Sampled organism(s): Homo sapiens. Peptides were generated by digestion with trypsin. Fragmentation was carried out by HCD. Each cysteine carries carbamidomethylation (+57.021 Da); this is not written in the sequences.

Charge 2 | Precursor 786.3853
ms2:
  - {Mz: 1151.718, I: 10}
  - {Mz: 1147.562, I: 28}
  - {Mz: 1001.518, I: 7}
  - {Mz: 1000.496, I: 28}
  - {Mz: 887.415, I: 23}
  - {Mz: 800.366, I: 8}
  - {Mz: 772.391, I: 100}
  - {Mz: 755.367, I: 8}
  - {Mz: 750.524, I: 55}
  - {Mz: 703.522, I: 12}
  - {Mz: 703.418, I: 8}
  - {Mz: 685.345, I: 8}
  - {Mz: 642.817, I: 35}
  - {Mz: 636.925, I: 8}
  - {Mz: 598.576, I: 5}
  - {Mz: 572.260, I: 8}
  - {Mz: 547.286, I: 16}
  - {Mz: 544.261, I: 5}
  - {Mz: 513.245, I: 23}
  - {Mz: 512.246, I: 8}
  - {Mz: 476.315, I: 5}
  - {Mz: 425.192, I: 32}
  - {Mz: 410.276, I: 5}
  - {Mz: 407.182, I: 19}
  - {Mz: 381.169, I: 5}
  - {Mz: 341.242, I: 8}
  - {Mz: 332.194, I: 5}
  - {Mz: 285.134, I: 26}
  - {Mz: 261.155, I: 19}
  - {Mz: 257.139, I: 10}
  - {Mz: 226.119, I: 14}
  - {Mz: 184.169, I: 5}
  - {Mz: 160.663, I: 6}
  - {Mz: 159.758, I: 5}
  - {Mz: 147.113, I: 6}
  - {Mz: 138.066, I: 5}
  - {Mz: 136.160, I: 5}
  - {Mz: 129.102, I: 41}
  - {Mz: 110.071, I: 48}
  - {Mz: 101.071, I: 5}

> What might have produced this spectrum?
WTHFIDPQSQANK, very high, 99%

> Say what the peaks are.
imm Q: 101.071
imm H: 110.071
y1-H2O: 129.102
y1: 147.113
int. PQ: 226.119
int. HF-CO: 257.139
y2: 261.155
int. HF: 285.134
y3: 332.194
b3-H2O: 407.182
b3: 425.192
int. PQSQA: 512.246
b8++: 513.245
a4: 544.261
y5: 547.286
b4: 572.260
y11++: 642.817
b5: 685.345
y7-NH3: 755.367
y7: 772.391
b6: 800.366
y8: 887.415
y9: 1000.496
y10: 1147.562

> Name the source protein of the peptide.
Dynein axonemal heavy chain 1 (DNAH1, Q9P2D7), residues 3230 to 3242.